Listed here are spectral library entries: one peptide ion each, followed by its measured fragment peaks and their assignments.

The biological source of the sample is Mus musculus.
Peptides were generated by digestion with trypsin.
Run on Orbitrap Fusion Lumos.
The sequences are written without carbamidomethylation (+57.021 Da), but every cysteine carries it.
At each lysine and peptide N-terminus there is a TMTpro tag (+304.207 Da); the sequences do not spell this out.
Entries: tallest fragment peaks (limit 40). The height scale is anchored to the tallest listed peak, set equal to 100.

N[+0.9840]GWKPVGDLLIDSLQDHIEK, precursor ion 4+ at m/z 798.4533
110.07  44 imm H,
120.08  23,
136.08  26,
226.12  19,
229.15  32,
230.17  38,
305.21  48 tag ion,
369.18  29 internal PVGD,
388.29  26,
418.30  20,
420.24  89 b1,
430.14  18,
451.32  86 y1,
498.77  40,
519.31  41,
580.36  89 y2,
635.34  20 a3,
693.45  55 y3,
702.43  19,
705.39  50,
723.38  32,
732.41  73 b8++,
830.50  36 y4,
871.46  33,
895.43  28,
940.52  24,
945.53  19 y5,
966.46  21,
978.56  23,
996.53  20,
1083.58  33,
1095.64  100 b4,
1576.90  76 b9,
1689.98  68 b10,
1803.07  20 b11,
1903.91  35,
1918.09  26 b12,
2032.95  46,
2132.02  26,
3034.67  29
Chance of being right: 99%

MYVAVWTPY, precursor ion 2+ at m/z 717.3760
110.07  5,
120.08  13,
136.08  19 imm Y,
159.09  62 imm W,
169.13  8,
175.12  6,
197.13  5,
230.17  13,
279.13  80 y2,
305.21  16 tag ion,
376.29  8,
404.28  23,
436.25  28 b1,
451.32  26,
501.30  5,
503.35  16,
517.37  9,
548.37  6,
549.38  16,
571.32  6 a2,
582.36  6,
599.32  45 b2,
616.44  23,
630.45  9,
653.40  5,
670.39  9 a3,
687.47  38,
698.39  57 b3,
741.43  6 a4,
769.42  100 b4,
815.51  11,
840.50  7 a5,
850.53  6,
851.54  6,
868.49  43 b5,
873.54  8,
930.56  21,
979.58  7,
980.58  13,
1001.59  14
Chance of being right: 98%